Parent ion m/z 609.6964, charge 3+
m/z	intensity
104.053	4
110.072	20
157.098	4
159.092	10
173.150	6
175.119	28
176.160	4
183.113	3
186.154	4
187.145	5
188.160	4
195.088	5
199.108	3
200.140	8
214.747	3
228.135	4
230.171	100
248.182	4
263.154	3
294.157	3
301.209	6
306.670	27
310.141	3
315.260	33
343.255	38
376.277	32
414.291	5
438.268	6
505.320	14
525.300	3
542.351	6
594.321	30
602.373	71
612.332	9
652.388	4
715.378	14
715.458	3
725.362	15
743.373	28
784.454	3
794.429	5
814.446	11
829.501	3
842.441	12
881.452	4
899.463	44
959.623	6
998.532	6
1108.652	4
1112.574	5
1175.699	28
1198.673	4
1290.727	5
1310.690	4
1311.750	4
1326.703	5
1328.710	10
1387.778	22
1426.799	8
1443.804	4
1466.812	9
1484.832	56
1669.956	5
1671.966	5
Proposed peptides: {"[+229.1629]-IPPDSEK[+229.1629]SNLIR": "almost certain, 99%"}
Modifications: a TMT 6/10/11-plex tag on the N-terminus and a TMT 6/10/11-plex tag on K7
Molecular formula: C75[13C]8H141N19[15N]2O24
Monoisotopic mass: 1826.0667 Da
Error: +0.3 ppm
Share of listed intensity explained: 40%
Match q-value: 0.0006
Protein: Vigilin (HDLBP, Q00341)
Protein positions: 471-482
Residues whose order the peaks leave open: S5-E6, K7-N9
Fragment matches:
| m/z | ion |
|---|---|
| 175.119 | y1 |
| 230.171 | intact tag |
| 310.141 | int. PPD |
| 315.260 | a1 |
| 343.255 | b1 |
| 652.388 | b4 |
| 959.623 | y6 |
| 1175.699 | y8 |
| 1290.727 | y9 |
| 1387.778 | y10 |
| 1426.799 | b9 |
| 1466.812 | y11-H2O |
| 1484.832 | y11 |

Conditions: The material is from Homo sapiens. Digestion protease: trypsin. Instrument used: Q Exactive HF-X. Multiply charged fragments may be listed at their singly charged m/z, since the data were charge-deconvoluted.